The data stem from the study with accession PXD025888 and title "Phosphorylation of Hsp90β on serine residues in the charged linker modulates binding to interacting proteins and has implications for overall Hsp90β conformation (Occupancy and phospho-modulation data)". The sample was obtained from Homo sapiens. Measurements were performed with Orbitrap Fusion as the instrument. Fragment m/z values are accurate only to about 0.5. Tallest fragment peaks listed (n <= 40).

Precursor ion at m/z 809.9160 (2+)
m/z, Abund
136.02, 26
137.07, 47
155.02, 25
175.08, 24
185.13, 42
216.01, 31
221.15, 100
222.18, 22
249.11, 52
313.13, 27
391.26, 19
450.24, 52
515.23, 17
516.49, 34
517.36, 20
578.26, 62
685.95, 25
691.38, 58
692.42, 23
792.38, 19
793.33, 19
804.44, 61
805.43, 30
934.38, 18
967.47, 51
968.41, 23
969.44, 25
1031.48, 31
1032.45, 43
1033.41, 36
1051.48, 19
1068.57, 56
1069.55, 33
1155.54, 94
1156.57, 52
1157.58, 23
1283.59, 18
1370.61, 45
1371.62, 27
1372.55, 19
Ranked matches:
- TFSQSTYLIQHQR[+10.0083], 99%
Modifications: a heavy SILAC label on R13; Share of listed intensity explained: 67%; From protein: Zinc finger protein 184 (ZNF184, Q99676)
Identified fragments: a2 at 221.15; y9 at 1155.54; y4 at 578.26; y6 at 804.44; y5 at 691.38; y8 at 1068.57; y3 at 450.24; b2 at 249.11; y9 M+1 at 1156.57; y7 at 967.47; y11 at 1370.61; y1 at 185.13; y8 M+1 at 1069.55; y6 M+1 at 805.43; y11 M+1 at 1371.62; y2 at 313.13; immonium Y at 136.02; y11(2+) at 685.95; y7 M+1 at 968.41; y5 M+1 at 692.42; y8-NH3 at 1051.48; y10 at 1283.59